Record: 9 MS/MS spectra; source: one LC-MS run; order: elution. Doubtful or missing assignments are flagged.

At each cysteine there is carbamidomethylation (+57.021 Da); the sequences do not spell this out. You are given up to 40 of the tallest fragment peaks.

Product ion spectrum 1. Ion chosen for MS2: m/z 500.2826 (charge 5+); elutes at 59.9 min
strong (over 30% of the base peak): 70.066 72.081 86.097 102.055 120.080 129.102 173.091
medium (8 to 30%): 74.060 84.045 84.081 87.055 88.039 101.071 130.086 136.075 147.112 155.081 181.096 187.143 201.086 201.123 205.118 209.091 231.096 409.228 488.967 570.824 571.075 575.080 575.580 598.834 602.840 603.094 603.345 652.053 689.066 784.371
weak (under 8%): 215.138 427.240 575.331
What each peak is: y1 +K at 147.112; y1^2 at 74.060; y12^3 at 488.967; y16^3 at 652.053; b2 +AE at 201.086; y1-H2O at 129.102; y1-NH3 at 130.086; a2 at 173.091; imm(V) at 72.081; imm(E-H2O) at 84.045; imm(K-NH3) at 84.081; imm(L/I) at 86.097; imm(N) at 87.055; imm(D) at 88.039; imm(Q) at 101.071; imm(E) at 102.055; imm(F) at 120.080
Candidate: AENTQFVKDFLKGNIKKELFK
Conf.: tentative
Could also be: none found

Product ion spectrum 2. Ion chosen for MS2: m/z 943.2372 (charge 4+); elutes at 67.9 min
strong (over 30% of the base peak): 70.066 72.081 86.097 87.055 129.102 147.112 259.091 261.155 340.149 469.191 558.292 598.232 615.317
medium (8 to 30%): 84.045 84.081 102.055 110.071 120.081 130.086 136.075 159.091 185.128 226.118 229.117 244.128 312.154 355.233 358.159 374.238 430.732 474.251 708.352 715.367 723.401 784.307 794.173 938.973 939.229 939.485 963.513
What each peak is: y1 +K at 147.112; y2 +N at 261.155; y3 +L at 374.238; y6 +SYV at 723.401; y7^2 +H at 430.732; y8^2 +S at 474.251; y10^2 +PA at 558.292; y11^2 +N at 615.317; y13^2 +GE at 708.352; b3 +(-17.03)-QEV at 340.149; b4 +E at 469.191; b5 +E at 598.232; b6 +W at 784.307; y1-H2O at 129.102; y1-NH3 at 130.086; y2-NH3 at 244.128; a1 at 84.045; a3 at 312.154; precursor-NH3^4 at 938.973; int(EV) at 229.117; int(EE) at 259.091; int(EVE) at 358.159; imm(P) at 70.066; imm(V) at 72.081; imm(K-NH3) at 84.081; imm(L/I) at 86.097; imm(N) at 87.055; imm(E) at 102.055; imm(H) at 110.071; imm(Y) at 136.075; imm(W) at 159.091; precursor-NH3^4 M+1 at 939.229; precursor-NH3^4 M+2 at 939.485
Candidate: (-17.03)-QEVEEWVASGNKRPHLSVILVGENPASHSYVLNK
Conf.: good
Could also be: none found
Modified residues: cyclisation to pyroglutamate on the N-terminus
Theoretical neutral mass: 3768.9224 Da
Matched intensity: 91%
Residues whose order the peaks leave open: Q1-V3, V7-V21, G22-E23, P25-A26, S29-V31

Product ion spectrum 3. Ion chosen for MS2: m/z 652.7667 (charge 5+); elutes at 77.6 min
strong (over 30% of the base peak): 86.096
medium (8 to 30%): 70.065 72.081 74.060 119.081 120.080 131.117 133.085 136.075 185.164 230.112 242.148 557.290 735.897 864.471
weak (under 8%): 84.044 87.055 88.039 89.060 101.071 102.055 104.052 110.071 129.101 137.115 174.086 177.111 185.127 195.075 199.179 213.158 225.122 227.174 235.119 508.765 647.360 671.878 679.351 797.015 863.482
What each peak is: y8^2 at 508.765; y9^2 +P at 557.290; y11^2 +LM at 679.351; y12^2 +I at 735.897; b2 +LQ at 242.148; b2-NH3 at 225.122; int(LA) at 185.127; int(IV-CO) at 185.164; int(LI-CO) at 199.179; int(IV) at 213.158; int(LI) at 227.174; int(PH) at 235.119; imm(P) at 70.065; imm(V) at 72.081; imm(E-H2O) at 84.044; imm(L/I) at 86.096; imm(Q) at 101.071; imm(E) at 102.055; imm(M) at 104.052; imm(H) at 110.071
Candidate: LQIVEM(+15.99)PLAHKLSSLIILMPHHVEPLER
Conf.: tentative
Could also be: none found

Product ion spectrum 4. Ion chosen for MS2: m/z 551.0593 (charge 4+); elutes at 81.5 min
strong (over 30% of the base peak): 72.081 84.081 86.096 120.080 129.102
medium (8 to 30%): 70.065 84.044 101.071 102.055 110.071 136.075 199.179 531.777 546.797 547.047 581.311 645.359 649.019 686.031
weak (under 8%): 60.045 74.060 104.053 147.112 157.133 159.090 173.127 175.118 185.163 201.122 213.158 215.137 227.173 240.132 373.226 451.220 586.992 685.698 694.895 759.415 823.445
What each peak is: y1 +R at 175.118; y6^2 at 373.226; y9^2 +MAD at 531.777; y10^2 +V at 581.311; y11^2 +K at 645.359; y12^2 +V at 694.895; y13^2 +E at 759.415; y14^2 +Q at 823.445; y15^3 +L at 586.992; y16^3 +W at 649.019; b2-NH3 at 240.132; b2-H2O^2 at 120.080; precursor-NH3^4 at 546.797; int(II-CO) at 199.179; int(II) at 227.173; imm(V) at 72.081; imm(E-H2O) at 84.044; imm(K-NH3) at 84.081; imm(L/I) at 86.096; imm(Q) at 101.071; imm(E) at 102.055; imm(M) at 104.053; imm(W) at 159.090; precursor-NH3^4 M+1 at 547.047
Candidate: KQWLQEVKVMADRIIGMR
Conf.: firm
Could also be: none found
Modified residues: none
Theoretical neutral mass: 2200.1973 Da
Matched intensity: 71%
Residues whose order the peaks leave open: K1-Q2, M10-D12, R13-M17

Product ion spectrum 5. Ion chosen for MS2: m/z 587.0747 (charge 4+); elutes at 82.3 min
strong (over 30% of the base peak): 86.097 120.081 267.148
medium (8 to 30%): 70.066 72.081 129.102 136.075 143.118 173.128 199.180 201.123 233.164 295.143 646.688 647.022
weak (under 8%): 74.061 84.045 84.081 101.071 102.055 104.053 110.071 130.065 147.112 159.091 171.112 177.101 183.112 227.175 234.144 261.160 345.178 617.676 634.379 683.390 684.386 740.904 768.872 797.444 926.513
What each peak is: y1 +K at 147.112; y1^2 at 74.061; y2 +S at 234.144; y6 at 634.379; y12^2 at 683.390; y13^2 +D at 740.904; y14^2 +I at 797.444; y17^3 +SGL at 617.676; y18^3 +S at 646.688; y19^3 +L at 684.386; b2 +FF at 295.143; y1-H2O at 129.102; a2 at 267.148; int(GL-CO) at 143.118; int(GL) at 171.112; int(LS-CO) at 173.128; int(LS-H2O) at 183.112; int(LI-CO) at 199.180; int(LS) at 201.123; int(LI) at 227.175; int(FL-CO) at 233.164; int(FL) at 261.160; int(LSSG) at 345.178; imm(V) at 72.081; imm(K-NH3) at 84.081; imm(L/I) at 86.097; imm(F) at 120.081; y18^3 M+1 at 647.022
Candidate: FFLSSGLIDKVDNFKSLSLSK
Conf.: good
Could also be: none found
Modified residues: none
Theoretical neutral mass: 2344.2678 Da
Matched intensity: 86%
Residues whose order the peaks leave open: S5-L7, K10-K15, S16-L19

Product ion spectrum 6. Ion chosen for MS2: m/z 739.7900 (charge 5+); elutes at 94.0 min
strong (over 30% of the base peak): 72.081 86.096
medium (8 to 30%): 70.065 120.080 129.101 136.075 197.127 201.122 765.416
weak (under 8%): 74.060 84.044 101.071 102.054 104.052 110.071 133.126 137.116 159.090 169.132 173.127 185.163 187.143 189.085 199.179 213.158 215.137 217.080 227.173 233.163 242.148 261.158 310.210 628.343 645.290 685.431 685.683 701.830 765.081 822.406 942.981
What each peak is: y1^2 +K at 74.060; y14^2 at 822.406; y17^2 +GAL at 942.981; y21^3 at 765.081; b11^2 at 645.290; b12^2 +I at 701.830; y1-H2O at 129.101; int(PV-CO) at 169.132; int(LS-CO) at 173.127; int(VL-CO) at 185.163; int(TI-CO) at 187.143; int(ES-CO) at 189.085; int(PV) at 197.127; int(II-CO) at 199.179; int(LS) at 201.122; int(VL) at 213.158; int(TI) at 215.137; int(ES) at 217.080; int(II) at 227.173; int(LF-CO) at 233.163; int(GAL) at 242.148; int(LF) at 261.158; int(IPV) at 310.210; imm(P) at 70.065; imm(V) at 72.081; imm(E-H2O) at 84.044; imm(L/I) at 86.096; imm(Q) at 101.071; imm(E) at 102.054; imm(M) at 104.052; imm(H) at 110.071; imm(F) at 120.080; y21^3 M+1 at 765.416
Candidate: AMESHKDEFTIIPVLVGALSESKEQEFGKLFSK
Conf.: tentative
Could also be: none found

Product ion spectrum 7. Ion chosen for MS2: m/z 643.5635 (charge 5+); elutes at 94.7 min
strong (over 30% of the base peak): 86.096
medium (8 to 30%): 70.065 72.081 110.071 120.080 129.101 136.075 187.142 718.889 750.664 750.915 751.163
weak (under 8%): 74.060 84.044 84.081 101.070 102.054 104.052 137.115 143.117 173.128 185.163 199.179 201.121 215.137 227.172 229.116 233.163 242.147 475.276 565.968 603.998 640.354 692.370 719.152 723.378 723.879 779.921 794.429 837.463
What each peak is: y6 at 692.370; y12^2 at 723.378; y13^2 +L at 779.921; y14^3 +H at 565.968; b2 +TL at 215.137; b9^2 at 475.276; a1 at 74.060; a2 at 187.142; int(IL-CO) at 199.179; int(DI-CO) at 201.121; int(IL) at 227.172; int(DI) at 229.116; int(GLA) at 242.147; imm(P) at 70.065; imm(V) at 72.081; imm(E-H2O) at 84.044; imm(K-NH3) at 84.081; imm(L/I) at 86.096; imm(E) at 102.054; imm(H) at 110.071; imm(F) at 120.080; y12^2 M+1 at 723.879
Candidate: TLKGLALHDILTEIHLFVHRVDFPSSVR
Conf.: tentative
Could also be: none found

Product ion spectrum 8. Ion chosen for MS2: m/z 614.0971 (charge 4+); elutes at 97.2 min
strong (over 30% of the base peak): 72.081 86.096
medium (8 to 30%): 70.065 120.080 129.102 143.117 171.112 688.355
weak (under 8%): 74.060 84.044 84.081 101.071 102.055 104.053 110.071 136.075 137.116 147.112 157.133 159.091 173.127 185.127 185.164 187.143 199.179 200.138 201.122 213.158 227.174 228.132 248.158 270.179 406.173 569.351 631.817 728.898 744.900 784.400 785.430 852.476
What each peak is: y1 +K at 147.112; y1^2 at 74.060; y2 +T at 248.158; y10^2 at 631.817; y11^2 +L at 688.355; y12^2 +L at 744.900; b8 at 852.476; y1-H2O at 129.102; a1 at 84.044; int(LG-CO) at 143.117; int(LG) at 171.112; int(SL-CO) at 173.127; int(LL-CO) at 199.179; int(SL) at 201.122; int(LL) at 227.174; imm(K-NH3) at 84.081; imm(L/I) at 86.096; imm(Q) at 101.071; imm(E) at 102.055; imm(M) at 104.053; imm(H) at 110.071; imm(F) at 120.080
Candidate: (-17.03)-QSLKLLGELLLDRHNFTIMTK
Conf.: good
Could also be: none found
Modified residues: cyclisation to pyroglutamate on the N-terminus
Theoretical neutral mass: 2452.3512 Da
Matched intensity: 70%
Residues whose order the peaks leave open: Q1-E8, D12-M19

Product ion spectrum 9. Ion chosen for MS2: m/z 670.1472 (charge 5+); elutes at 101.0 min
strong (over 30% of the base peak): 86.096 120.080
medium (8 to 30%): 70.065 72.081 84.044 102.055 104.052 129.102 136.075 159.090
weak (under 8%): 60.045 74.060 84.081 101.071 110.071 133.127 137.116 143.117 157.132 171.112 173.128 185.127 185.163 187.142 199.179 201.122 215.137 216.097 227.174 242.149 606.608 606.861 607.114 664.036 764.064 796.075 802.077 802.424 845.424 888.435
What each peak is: y1^2 +K at 74.060; y19^3 at 845.424; y20^3 +E at 888.435; b2 +LG at 171.112; y1-H2O at 129.102; a2 at 143.117; int(TL-CO) at 187.142; int(TL) at 215.137; int(QS) at 216.097; imm(S) at 60.045; imm(E-H2O) at 84.044; imm(K-NH3) at 84.081; imm(L/I) at 86.096; imm(Q) at 101.071; imm(E) at 102.055; imm(M) at 104.052; imm(H) at 110.071; imm(F) at 120.080; imm(W) at 159.090
Candidate: LGIGQSQEMNTLFRFWSFFLRDHFNKK
Conf.: tentative
Could also be: none found

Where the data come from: Sampled organism(s): Homo sapiens. Sample details: strain: U2OS; material: cells; method: SILAC labelling, Q Exactive. The protein sample was treated with trypsin for digestion. Fragment ions were generated by HCD.